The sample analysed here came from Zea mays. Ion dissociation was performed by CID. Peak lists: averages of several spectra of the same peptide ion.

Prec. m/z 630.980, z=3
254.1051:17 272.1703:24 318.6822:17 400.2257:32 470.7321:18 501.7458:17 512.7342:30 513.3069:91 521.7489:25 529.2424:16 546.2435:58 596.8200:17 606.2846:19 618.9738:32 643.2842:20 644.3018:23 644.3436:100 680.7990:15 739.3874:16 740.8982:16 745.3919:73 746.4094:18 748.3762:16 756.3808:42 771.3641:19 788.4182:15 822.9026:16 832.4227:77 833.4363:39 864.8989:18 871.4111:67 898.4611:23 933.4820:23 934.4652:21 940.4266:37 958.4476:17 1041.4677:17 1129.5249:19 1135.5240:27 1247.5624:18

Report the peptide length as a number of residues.
It has 17 residues.

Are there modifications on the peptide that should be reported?
No, there is none to report.

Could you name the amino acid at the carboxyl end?
Arginine (R)

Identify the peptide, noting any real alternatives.
YPAVDPLDSTSTMLQPR
Confidence: 98%
Could also be: -

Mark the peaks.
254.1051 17 unknown
272.1703 24 y2+
318.6822 17 unknown
400.2257 32 y3+
470.7321 18 unknown
501.7458 17 y9-H2O++
512.7342 30 unknown
513.3069 91 y4+
521.7489 25 unknown
529.2424 16 unknown
546.2435 58 b5+
596.8200 17 unknown
606.2846 19 unknown
618.9738 32 unknown
643.2842 20 unknown
644.3018 23 unknown
644.3436 100 y5+
680.7990 15 unknown
739.3874 16 unknown
740.8982 16 unknown
745.3919 73 y6+
746.4094 18 unknown
748.3762 16 unknown
756.3808 42 b7+
771.3641 19 y14-H2O++
788.4182 15 unknown
822.9026 16 unknown
832.4227 77 y7+
833.4363 39 y7+ isotope
864.8989 18 unknown
871.4111 67 b8+
898.4611 23 unknown
933.4820 23 y8+
934.4652 21 unknown
940.4266 37 b9-H2O+
958.4476 17 b9+
1041.4677 17 b10-H2O+
1129.5249 19 unknown
1135.5240 27 y10+
1247.5624 18 b12+

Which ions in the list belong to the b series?
b5, b7, b8, b9 and b12.

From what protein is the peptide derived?
ATP synthase subunit beta, chloroplastic (atpB, P00827), residues 362 to 378.

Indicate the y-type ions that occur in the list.
y2, y3, y4, y5, y6, y7, y8 and y10.